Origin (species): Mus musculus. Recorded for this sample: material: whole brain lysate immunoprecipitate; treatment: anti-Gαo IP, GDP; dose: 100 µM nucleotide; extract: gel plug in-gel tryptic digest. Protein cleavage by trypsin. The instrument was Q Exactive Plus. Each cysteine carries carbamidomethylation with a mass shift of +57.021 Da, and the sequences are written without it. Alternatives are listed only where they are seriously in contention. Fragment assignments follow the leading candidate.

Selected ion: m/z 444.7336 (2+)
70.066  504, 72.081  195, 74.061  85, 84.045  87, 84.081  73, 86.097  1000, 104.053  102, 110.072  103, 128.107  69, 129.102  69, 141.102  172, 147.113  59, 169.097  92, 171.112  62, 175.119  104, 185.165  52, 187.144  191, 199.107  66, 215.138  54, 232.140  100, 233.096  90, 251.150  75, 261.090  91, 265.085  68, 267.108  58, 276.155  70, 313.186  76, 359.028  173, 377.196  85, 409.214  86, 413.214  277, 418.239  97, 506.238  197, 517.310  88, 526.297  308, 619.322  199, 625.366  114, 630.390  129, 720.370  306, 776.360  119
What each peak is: 175.119 is y1, 377.196 is y3, 506.238 is y4, 619.322 is y5, 720.370 is y6, 409.214 is y7 2+, 169.097 is b2, 141.102 is a2, 171.112 is int(PT-CO), 187.144 is int(TL-CO), 199.107 is int(PT), 215.138 is int(TL), 70.066 is immonium P, 74.061 is immonium T, 84.045 is immonium E-H2O, 86.097 is immonium L/I, 104.053 is immonium M
Peptide call: APTLEAMR
How sure: very high
Mods: none | Calculated mass: 887.4535 Da | Intensity explained: 57% | Bonds covered: 6 of 7 | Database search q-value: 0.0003 | Protein: Mitogen-activated protein kinase 3 (Mapk3, Q63844) | Residues: 110-117 | Observed mass: 887.453 Da